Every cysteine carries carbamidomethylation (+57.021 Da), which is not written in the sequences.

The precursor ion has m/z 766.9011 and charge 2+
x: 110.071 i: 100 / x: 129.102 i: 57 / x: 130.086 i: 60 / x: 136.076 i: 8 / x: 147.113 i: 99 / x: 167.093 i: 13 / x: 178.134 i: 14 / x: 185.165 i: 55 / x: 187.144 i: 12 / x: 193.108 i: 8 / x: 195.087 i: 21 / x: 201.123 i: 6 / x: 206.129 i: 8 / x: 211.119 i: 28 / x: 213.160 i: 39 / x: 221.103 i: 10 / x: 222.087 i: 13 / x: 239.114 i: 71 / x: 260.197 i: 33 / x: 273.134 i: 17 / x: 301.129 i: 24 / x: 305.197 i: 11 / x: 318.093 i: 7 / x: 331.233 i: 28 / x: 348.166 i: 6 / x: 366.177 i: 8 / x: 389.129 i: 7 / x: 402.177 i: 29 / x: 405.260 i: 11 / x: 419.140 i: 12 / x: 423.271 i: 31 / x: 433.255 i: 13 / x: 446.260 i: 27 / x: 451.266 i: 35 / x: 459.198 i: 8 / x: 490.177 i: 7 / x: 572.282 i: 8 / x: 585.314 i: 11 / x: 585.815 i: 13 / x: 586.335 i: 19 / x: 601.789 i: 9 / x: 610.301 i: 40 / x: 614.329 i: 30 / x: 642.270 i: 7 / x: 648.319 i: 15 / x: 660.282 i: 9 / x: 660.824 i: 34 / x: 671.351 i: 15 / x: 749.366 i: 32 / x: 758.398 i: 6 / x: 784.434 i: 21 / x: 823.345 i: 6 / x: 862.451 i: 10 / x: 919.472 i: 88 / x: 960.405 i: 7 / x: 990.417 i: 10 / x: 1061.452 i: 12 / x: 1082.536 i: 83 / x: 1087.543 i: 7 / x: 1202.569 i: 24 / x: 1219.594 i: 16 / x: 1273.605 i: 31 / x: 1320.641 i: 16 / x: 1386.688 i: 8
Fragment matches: no assignments
Proposed peptide: no reliable match

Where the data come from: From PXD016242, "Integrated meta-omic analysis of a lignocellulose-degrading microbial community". The sample: organism: SEM1b microbial consortium (Ruminiclostridium thermocellum, Coprothermobacter proteolyticus, Methanothermobacter thermautotrophicus and others); material: cells from culture; medium: spruce cellulose medium; time: 13 h. The digest was prepared with trypsin. Precursors were fragmented using HCD; instrument: Q Exactive.